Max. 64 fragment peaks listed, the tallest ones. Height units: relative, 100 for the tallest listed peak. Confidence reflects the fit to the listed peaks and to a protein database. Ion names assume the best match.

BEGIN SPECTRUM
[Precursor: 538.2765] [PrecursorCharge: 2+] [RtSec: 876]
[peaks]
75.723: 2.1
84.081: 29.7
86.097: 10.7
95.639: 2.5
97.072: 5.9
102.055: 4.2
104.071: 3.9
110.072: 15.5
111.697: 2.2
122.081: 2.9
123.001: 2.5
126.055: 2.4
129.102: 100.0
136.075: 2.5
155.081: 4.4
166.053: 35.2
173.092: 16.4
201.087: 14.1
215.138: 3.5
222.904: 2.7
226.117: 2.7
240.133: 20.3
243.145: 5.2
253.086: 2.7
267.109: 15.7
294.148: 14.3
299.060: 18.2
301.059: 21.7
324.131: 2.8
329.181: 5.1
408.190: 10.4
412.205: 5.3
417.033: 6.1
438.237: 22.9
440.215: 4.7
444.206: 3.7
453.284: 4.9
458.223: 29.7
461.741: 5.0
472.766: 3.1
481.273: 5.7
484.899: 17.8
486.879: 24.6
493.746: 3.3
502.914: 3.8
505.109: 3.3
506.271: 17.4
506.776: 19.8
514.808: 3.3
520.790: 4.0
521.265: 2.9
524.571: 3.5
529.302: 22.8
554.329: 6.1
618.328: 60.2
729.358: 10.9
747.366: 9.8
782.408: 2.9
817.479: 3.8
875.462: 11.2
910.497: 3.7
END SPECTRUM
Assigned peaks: y1 at 166.053 | y2 at 294.148 | y3 at 408.190 | y5 at 618.328 | y6 at 747.366 | y7 at 875.462 | y7++ at 438.237 | b2 at 201.087 | b3 at 329.181 | b4 at 458.223 | b7 at 782.408 | b8 at 910.497 | y5-CH4SO at 554.329 | y6-H2O at 729.358 | y8-H2O++ at 493.746 | b4-H2O at 440.215 | a2 at 173.092 | int. PINK at 453.284 | imm. K-NH3 at 84.081 | imm. L/I at 86.097 | imm. E at 102.055
First choice: AEKEPINKM[Oxidation]
Posterior probability: 99%
Other possibilities: none found
Modifications: oxidation on M9; Theoretical neutral mass: 1074.5379 Da; Precursor mass error: +0.5 ppm; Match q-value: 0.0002; Protein: Active breakpoint cluster region-related protein (ABR, Q12979); Protein positions: 783-791; Organism: Homo sapiens; Neutral mass: 1074.538 Da

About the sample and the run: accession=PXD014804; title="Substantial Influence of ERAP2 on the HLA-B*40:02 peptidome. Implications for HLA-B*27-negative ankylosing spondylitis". Sample origin: Homo sapiens. Recorded for this sample: strain: HMy2.C1R transfected with HLA-B*40:02; material: B lymphoblastoid cells; extract: HLA class I-bound peptides (W6/32 immunoaffinity, acid elution). Which protease was used? None; the peptides were measured undigested. Spectra were recorded on Q Exactive using HCD fragmentation.